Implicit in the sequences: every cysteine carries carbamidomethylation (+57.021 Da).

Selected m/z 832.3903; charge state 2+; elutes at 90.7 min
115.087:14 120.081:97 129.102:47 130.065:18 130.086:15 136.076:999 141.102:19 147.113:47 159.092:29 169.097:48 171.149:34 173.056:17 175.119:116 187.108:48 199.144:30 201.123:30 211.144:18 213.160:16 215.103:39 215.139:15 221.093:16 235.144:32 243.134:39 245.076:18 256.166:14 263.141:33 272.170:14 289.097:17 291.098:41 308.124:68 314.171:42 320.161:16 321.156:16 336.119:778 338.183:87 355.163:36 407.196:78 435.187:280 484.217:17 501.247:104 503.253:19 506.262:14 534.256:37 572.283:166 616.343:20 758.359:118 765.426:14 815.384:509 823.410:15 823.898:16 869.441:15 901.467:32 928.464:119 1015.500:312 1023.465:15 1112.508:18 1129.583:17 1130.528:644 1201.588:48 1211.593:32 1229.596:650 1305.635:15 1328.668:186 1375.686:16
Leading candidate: DGYVVDSLGWAYYR 0.99
Modified residues: none
Molecular formula: C78H106N18O23
Calculated mass: 1662.7678 Da
Intensity explained: 88%
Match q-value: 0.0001
Peak assignments: [(136.076, "imm(Y)"), (159.092, "imm(W)"), (171.149, "int. VV-CO"), (173.056, "b2"), (175.119, "y1"), (187.108, "int. VD-CO"), (199.144, "int. VV"), (201.123, "int. SL"), (215.103, "int. VD"), (221.093, "int. GY"), (235.144, "int. YV-CO"), (263.141, "int. YV"), (308.124, "a3"), (314.171, "int. VVD"), (320.161, "int. GYV"), (321.156, "y2-NH3"), (336.119, "b3"), (338.183, "y2"), (407.196, "a4"), (435.187, "b4"), (484.217, "y3-NH3"), (501.247, "y3"), (506.262, "a5"), (534.256, "b5"), (572.283, "y4"), (758.359, "y5"), (815.384, "y6"), (928.464, "y7"), (1015.500, "y8"), (1112.508, "y9-H2O"), (1130.528, "y9"), (1211.593, "y10-H2O"), (1229.596, "y10"), (1328.668, "y11")]

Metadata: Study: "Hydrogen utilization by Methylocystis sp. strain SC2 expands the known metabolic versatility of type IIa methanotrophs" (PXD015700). Organism(s): Methylocystis hydrogenophila. Conditions of this sample: strain: SC2; material: cells. The proteins were cleaved with trypsin. Spectrometer: Q Exactive.